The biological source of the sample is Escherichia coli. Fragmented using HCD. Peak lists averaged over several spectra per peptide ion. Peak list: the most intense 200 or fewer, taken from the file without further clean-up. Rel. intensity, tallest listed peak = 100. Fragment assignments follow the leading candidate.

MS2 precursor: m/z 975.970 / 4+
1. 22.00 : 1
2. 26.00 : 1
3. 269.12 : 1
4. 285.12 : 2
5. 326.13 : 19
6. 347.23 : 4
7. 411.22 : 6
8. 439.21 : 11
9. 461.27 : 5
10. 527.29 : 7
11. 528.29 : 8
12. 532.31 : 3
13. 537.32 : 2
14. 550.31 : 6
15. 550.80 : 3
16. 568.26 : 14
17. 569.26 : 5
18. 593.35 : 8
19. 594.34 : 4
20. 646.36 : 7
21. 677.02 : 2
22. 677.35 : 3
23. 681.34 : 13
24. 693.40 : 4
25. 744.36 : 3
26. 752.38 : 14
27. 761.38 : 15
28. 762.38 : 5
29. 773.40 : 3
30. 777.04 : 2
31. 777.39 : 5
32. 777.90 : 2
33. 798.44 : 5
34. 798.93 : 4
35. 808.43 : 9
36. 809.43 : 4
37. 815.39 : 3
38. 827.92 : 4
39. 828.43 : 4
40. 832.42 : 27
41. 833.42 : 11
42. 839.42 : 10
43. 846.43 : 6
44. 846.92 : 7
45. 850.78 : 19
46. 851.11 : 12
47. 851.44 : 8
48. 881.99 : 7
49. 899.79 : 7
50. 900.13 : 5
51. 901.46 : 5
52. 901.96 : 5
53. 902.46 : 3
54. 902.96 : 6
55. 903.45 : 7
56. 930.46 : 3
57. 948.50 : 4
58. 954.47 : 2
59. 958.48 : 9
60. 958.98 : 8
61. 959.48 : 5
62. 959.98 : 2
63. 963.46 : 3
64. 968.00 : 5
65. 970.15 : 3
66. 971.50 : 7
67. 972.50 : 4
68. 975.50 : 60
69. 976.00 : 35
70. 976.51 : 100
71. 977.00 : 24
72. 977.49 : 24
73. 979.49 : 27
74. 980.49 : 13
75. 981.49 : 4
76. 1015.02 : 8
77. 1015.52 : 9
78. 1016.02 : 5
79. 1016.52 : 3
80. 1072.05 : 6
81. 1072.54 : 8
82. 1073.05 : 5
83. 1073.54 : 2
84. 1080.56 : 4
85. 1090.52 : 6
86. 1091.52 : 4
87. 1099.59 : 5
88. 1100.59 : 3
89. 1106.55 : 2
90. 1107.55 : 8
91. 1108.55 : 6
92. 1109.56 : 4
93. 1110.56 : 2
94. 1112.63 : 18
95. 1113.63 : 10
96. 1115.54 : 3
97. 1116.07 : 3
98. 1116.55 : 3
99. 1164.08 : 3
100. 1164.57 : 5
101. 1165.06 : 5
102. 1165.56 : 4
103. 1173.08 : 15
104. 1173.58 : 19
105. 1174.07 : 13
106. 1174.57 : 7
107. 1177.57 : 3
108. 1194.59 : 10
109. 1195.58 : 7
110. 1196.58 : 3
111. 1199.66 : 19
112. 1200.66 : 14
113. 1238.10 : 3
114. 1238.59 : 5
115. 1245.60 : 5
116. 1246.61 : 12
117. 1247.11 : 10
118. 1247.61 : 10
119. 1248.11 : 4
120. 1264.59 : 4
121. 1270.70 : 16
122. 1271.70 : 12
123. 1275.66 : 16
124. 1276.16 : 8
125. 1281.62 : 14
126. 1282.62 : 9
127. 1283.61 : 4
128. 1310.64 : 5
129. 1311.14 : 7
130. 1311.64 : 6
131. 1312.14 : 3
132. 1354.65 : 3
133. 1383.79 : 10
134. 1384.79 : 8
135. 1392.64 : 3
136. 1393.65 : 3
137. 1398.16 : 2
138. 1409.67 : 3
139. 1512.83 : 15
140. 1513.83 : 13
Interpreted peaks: 347.23 [y3 +TVK], 461.27 [y4 +N], 532.31 [y5 +A], 646.36 [y6 +N], 761.38 [y7 +D], 832.42 [y8 +A], 979.49 [y9 +F], 1107.55 [y10 +Q], 1194.59 [y11 +S], 1281.62 [y12 +S], 1409.67 [y13 +Q], 537.32 [b5], 693.40 [b7 +GV], 808.43 [b8 +D], 971.50 [b9 +Y], 1099.59 [b10 +K], 550.31 [b10²⁺], 777.39 [b14²⁺], 827.92 [b15²⁺ +T], 901.46 [b16²⁺ +F], 958.48 [b17²⁺ +N], 1015.02 [b18²⁺ +L], 677.02 [b18³⁺], 1072.05 [b19²⁺ +N], 1173.08 [b21²⁺ +SD], 1246.61 [b22²⁺ +F], 1310.64 [b23²⁺ +Q], 744.36 [y7-NH3], 815.39 [y8-NH3], 1090.52 [y10-NH3], 1264.59 [y12-NH3], 1392.64 [y13-NH3], 954.47 [b9-NH3], 1106.55 [b20-H2O²⁺], 1164.08 [b21-H2O²⁺], 1164.57 [b21-NH3²⁺], 1238.10 [b22-NH3²⁺], 269.12 [PGN internal], 550.80 [b10²⁺ iso1], 677.35 [b18³⁺ iso1], 762.38 [y7 iso1], 777.90 [b14²⁺ iso1], 809.43 [b8 iso1], 828.43 [b15²⁺ iso1], 833.42 [y8 iso1], 901.96 [b16²⁺ iso1], 902.46 [b16²⁺ iso2], 958.98 [b17²⁺ iso1], 959.48 [b17²⁺ iso2], 959.98 [b17²⁺ iso3], 972.50 [b9 iso1], 980.49 [y9 iso1], 981.49 [y9 iso2], 1015.52 [b18²⁺ iso1], 1016.02 [b18²⁺ iso2], 1016.52 [b18²⁺ iso3], 1072.54 [b19²⁺ iso1], 1073.05 [b19²⁺ iso2], 1073.54 [b19²⁺ iso3], 1091.52 [y10-NH3 iso1], 1100.59 [b10 iso1], 1108.55 [y10 iso1], 1109.56 [y10 iso2], 1110.56 [y10 iso3], 1165.06 [b21-NH3²⁺ iso1], 1165.56 [b21-NH3²⁺ iso2], 1173.58 [b21²⁺ iso1], 1174.07 [b21²⁺ iso2], 1174.57 [b21²⁺ iso3], 1195.58 [y11 iso1], 1196.58 [y11 iso2], 1238.59 [b22-NH3²⁺ iso1], 1247.11 [b22²⁺ iso1], 1247.61 [b22²⁺ iso2], 1248.11 [b22²⁺ iso3], 1282.62 [y12 iso1], 1283.61 [y12 iso2], 1311.14 [b23²⁺ iso1], 1311.64 [b23²⁺ iso2], 1312.14 [b23²⁺ iso3], 1393.65 [y13-NH3 iso1]
Call: HKGTLGVDYKPGNWTFNLNSDFQSSQFADNANTVK, 99%
Modified residues: none
Chemical formula: C173H254N48O56
Calculated mass: 3899.8503 Da
Intensity explained: 43%
Protein's organism: Escherichia coli